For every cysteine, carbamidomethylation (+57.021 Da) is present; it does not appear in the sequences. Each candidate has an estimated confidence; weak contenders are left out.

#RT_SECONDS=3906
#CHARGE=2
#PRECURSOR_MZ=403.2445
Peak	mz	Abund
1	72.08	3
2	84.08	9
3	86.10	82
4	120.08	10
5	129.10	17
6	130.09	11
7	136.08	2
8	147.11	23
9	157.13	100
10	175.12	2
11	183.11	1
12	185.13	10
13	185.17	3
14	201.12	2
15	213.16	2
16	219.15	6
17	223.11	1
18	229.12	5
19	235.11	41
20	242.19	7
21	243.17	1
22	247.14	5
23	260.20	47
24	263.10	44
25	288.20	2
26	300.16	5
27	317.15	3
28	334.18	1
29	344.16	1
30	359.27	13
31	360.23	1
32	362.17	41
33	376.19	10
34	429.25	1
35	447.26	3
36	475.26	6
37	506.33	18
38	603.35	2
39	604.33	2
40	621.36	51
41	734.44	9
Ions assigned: 147.11 [y1] | 260.20 [y2] | 359.27 [y3] | 506.33 [y4] | 621.36 [y5] | 734.44 [y6] | 185.13 [b2] | 300.16 [b3] | 129.10 [y1-H2O] | 130.09 [y1-NH3] | 242.19 [y2-H2O] | 243.17 [y2-NH3] | 603.35 [y5-H2O] | 604.33 [y5-NH3] | 157.13 [a2] | 185.17 [VL-CO internal] | 201.12 [LD-CO internal] | 213.16 [VL internal] | 219.15 [FV-CO internal] | 229.12 [LD internal] | 235.11 [DF-CO internal] | 247.14 [FV internal] | 263.10 [DF internal] | 360.23 [FVL internal] | 362.17 [DFV internal] | 376.19 [LDF internal] | 475.26 [LDFV internal] | 72.08 [imm(V)] | 84.08 [imm(K-NH3)] | 86.10 [imm(L/I)] | 120.08 [imm(F)]
Possible peptides:
#1 ALDFVLK (prob. 99%)
Modifications: none | Monoisotopic mass: 804.4745 Da | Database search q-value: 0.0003 | Organism: Pisum sativum | Measured neutral mass: 804.474 Da

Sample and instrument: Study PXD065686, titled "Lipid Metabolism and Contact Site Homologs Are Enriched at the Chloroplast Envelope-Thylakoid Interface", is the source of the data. This one is from Lathyrus oleraceus. Sample conditions: material: chloroplast membrane fraction; extract: sucrose gradient membrane fraction, in-gel tryptic digest. The proteins underwent trypsin digestion. What were the spectra measured on? Orbitrap Eclipse.